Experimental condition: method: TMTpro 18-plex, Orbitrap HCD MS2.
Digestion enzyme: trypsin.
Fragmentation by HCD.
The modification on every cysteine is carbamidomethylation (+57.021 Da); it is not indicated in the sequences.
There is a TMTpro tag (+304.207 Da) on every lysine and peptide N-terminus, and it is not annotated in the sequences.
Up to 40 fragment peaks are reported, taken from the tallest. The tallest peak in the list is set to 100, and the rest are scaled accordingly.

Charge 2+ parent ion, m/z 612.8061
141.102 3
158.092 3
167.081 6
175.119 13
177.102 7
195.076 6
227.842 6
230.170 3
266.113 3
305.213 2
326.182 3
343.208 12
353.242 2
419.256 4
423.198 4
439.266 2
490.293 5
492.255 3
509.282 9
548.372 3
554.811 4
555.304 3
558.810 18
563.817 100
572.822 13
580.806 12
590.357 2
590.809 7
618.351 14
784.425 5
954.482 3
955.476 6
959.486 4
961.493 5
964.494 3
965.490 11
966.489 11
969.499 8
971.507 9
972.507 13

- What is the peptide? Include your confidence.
  NAQPS[Phospho]PAR
Posterior probability: 99%
Could also be: nothing close

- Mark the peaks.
  175.119 is y1, 343.208 is y3, 419.256 is b1, 490.293 is b2, 618.351 is b3, 158.092 is y1-NH3, 326.182 is y3-NH3, 509.282 is y5-H3PO4, 784.425 is b5-H3PO4, 590.357 is a3, 563.817 is precursor-H3PO4++, 305.213 is tag ion

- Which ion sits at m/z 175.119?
  The ion y1 gives the peak at m/z 175.119; it corresponds to the last residue (R), charge 1+.